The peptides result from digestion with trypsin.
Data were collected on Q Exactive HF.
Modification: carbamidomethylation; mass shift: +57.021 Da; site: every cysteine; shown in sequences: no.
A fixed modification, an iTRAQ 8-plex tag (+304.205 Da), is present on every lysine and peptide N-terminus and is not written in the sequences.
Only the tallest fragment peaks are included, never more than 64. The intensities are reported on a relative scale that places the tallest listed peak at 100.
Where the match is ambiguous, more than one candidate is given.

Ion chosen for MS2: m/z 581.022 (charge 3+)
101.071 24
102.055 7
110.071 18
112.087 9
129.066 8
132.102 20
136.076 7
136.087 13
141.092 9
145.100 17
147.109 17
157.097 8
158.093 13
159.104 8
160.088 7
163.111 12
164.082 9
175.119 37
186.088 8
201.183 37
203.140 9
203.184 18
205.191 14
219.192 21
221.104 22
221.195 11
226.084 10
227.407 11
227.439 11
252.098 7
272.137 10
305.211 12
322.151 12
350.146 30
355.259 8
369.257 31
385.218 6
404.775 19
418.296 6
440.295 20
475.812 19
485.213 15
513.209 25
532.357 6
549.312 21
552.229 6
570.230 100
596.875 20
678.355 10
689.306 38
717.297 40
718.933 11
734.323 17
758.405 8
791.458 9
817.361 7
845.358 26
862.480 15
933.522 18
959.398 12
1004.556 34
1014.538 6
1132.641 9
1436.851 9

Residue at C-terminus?
Arginine, R.

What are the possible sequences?
1) KAAALEFLNR | secure

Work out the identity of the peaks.
102.055 = imm(E), 112.087 = imm(R-NH3), 158.093 = y1-NH3+, 175.119 = y1+, 272.137 = y2-NH3+, 305.211 = whole tag, 369.257 = b1++, 385.218 = y3-NH3+, 404.775 = b2++, 440.295 = b3++, 475.812 = b4++, 532.357 = b5++, 549.312 = y4+, 596.875 = b6++, 678.355 = y5+, 862.480 = y7+, 933.522 = y8+, 1004.556 = y9+